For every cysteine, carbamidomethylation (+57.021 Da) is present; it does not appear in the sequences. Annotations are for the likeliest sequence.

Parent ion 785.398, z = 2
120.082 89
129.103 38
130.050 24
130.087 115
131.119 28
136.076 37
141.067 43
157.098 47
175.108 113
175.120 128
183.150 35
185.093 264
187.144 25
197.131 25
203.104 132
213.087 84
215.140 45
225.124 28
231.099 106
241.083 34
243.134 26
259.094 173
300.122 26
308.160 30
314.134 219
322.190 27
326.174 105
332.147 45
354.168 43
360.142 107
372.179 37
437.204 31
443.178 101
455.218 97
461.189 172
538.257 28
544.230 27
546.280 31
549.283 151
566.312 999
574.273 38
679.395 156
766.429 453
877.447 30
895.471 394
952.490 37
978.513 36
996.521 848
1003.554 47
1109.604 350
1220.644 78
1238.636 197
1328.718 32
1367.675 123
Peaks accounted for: 120.082: immonium F | 175.108: a2+ | 175.120: y1+ | 185.093: b2-H2O+ | 187.144: internal-LT-CO | 197.131: internal-LT-H2O | 203.104: b2+ | 213.087: internal-TE-H2O | 215.140: internal-LT | 225.124: internal-EL-H2O | 231.099: internal-TE | 241.083: internal-EE-H2O | 243.134: internal-EL | 259.094: internal-EE | 314.134: b3-H2O+ | 322.190: y2+ | 332.147: b3+ | 354.168: internal-EEL-H2O | 360.142: internal-TEE | 372.179: internal-EEL | 443.178: b4-H2O+ | 461.189: b4+ | 546.280: a5+ | 549.283: y4-NH3+ | 566.312: y4+ | 574.273: b5+ | 679.395: y5+ | 766.429: y6+ | 895.471: y7+ | 978.513: y8-H2O+ | 996.521: y8+ | 1109.604: y9+ | 1220.644: y10-H2O+
Likeliest peptide: TTEELTESIPFFR
P(correct): 99%
Molecular formula: C71H108N16O24 | Calculated monoisotopic mass: 1568.7722 Da | Matched intensity: 82% | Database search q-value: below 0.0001 | Residues the ladder does not order: P10-F11

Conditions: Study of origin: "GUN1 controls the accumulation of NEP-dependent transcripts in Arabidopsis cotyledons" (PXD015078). Source species: Arabidopsis thaliana. The sample: strain: Col-0; genotype: wild type; material: seedlings (cotyledons); treatment: none (no lincomycin); time: 6 days after sowing; extract: soluble protein fraction. The proteins had been digested by trypsin. These spectra were measured on Q Exactive.